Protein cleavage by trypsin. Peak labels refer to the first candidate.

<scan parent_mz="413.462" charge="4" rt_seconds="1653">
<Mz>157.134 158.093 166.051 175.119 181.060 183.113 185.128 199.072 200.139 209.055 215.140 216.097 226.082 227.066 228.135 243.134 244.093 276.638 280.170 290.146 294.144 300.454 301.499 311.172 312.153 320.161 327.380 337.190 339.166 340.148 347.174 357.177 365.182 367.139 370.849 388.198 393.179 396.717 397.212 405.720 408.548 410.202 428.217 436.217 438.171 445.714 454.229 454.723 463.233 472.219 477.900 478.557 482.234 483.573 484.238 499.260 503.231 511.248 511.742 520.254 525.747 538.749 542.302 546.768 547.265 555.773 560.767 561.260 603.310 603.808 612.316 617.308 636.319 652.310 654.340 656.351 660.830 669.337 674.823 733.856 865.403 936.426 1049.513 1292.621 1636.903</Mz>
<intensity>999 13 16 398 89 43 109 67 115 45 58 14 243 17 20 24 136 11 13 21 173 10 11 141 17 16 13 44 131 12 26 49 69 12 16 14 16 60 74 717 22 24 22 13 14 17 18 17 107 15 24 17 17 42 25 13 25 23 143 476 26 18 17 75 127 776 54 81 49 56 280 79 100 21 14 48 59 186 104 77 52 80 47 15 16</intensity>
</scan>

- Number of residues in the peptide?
  Residues: 14.

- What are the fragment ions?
  175.119 (y1+ +R), 290.146 (y2+ +D), 280.170 (y4++ +IR), 337.190 (y5++ +N), 405.720 (y6++ +H), 463.233 (y7++ +D), 520.254 (y8++ +N), 347.174 (y8+++), 555.773 (y9++ +A), 370.849 (y9+++), 612.316 (y10++ +L), 408.548 (y10+++), 669.337 (y11++ +N), 733.856 (y12++ +E), 185.128 (b2+ +AI), 428.217 (b4+ +EN), 158.093 (y1-NH3+), 542.302 (y4-NH3+), 656.351 (y5-NH3+), 396.717 (y6-H2O++), 397.212 (y6-NH3++), 454.229 (y7-H2O++), 454.723 (y7-NH3++), 511.248 (y8-H2O++), 511.742 (y8-NH3++), 546.768 (y9-H2O++), 547.265 (y9-NH3++), 603.808 (y10-NH3++), 660.830 (y11-NH3++), 410.202 (b4-H2O+), 157.134 (a2+), 200.139 (int NL-CO), 215.140 (int IE-CO), 216.097 (int EN-CO), 226.082 (int EN-H2O), 228.135 (int NL), 243.134 (int IE), 244.093 (int EN), 339.166 (int IEN-H2O), 357.177 (int IEN), 367.139 (int NDH), 438.171 (int ANDH), 499.260 (int NIRD)

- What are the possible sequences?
  AIENLANDHNIRDR - firm